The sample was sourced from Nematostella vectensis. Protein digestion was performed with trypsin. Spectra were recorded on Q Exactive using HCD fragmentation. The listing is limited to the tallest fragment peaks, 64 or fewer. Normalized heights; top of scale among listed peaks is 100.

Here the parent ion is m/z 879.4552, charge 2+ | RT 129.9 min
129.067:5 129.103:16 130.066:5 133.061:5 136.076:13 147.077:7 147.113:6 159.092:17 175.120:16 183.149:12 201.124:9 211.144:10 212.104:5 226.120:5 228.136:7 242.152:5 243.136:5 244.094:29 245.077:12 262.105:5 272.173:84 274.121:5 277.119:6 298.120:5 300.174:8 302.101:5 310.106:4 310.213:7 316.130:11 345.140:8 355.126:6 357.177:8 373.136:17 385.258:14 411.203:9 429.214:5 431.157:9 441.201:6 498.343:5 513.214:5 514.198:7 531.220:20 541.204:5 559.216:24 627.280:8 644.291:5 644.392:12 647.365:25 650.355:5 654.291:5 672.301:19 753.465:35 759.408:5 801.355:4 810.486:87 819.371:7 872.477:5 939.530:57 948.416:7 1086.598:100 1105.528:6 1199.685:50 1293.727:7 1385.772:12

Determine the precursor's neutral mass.
It comes to 1756.896 Da, via (m/z − 1.00728) × 2.

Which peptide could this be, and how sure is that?
AGDEWLFEGPGTLIPR [almost certain]

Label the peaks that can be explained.
129.067 -> b2; 159.092 -> W immonium; 175.120 -> y1; 183.149 -> int IP-CO; 211.144 -> int IP; 212.104 -> int GPG; 244.094 -> b3; 245.077 -> int DE; 272.173 -> y2; 277.119 -> int FE; 298.120 -> int EW-H2O; 300.174 -> int WL; 302.101 -> int GDE; 316.130 -> int EW; 345.140 -> a4; 355.126 -> b4-H2O; 373.136 -> b4; 385.258 -> y3; 411.203 -> int EWL-H2O; 429.214 -> int EWL; 431.157 -> int DEW; 498.343 -> y4; 531.220 -> a5; 541.204 -> b5-H2O; 559.216 -> b5; 654.291 -> b6-H2O; 672.301 -> b6; 753.465 -> y7; 801.355 -> b7-H2O; 810.486 -> y8; 819.371 -> b7; 939.530 -> y9; 948.416 -> b8; 1086.598 -> y10; 1199.685 -> y11; 1385.772 -> y12